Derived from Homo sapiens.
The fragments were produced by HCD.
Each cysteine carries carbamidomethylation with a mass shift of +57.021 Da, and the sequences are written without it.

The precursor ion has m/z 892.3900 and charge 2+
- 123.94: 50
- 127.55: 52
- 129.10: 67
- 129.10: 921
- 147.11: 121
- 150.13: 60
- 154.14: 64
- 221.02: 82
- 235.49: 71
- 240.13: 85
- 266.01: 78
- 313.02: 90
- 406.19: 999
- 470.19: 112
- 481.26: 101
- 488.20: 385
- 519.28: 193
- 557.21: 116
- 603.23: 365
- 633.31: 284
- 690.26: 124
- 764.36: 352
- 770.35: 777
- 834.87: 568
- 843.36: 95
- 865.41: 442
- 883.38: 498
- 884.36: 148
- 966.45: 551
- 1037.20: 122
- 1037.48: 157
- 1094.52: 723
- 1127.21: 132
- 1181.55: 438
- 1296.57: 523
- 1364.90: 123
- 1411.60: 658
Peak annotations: [(147.11, "y1 +K"), (406.19, "y4 +GSD"), (519.28, "y5 +I"), (633.31, "y6 +N"), (764.36, "y7 +M"), (865.41, "y8 +T"), (966.45, "y9 +T"), (1037.48, "y10 +A"), (1094.52, "y11 +G"), (1181.55, "y12 +S"), (1296.57, "y13 +D"), (1411.60, "y14 +D"), (770.35, "y15^2 +K"), (834.87, "y16^2 +E"), (488.20, "b4"), (603.23, "b5 +D"), (690.26, "b6 +S"), (129.10, "y1-H2O"), (470.19, "b4-H2O"), (883.38, "precursor-H2O^2")]
Assignment: DEKDDSGATTMNIGSDK
Chance of being right: 99%
Taxon: Homo sapiens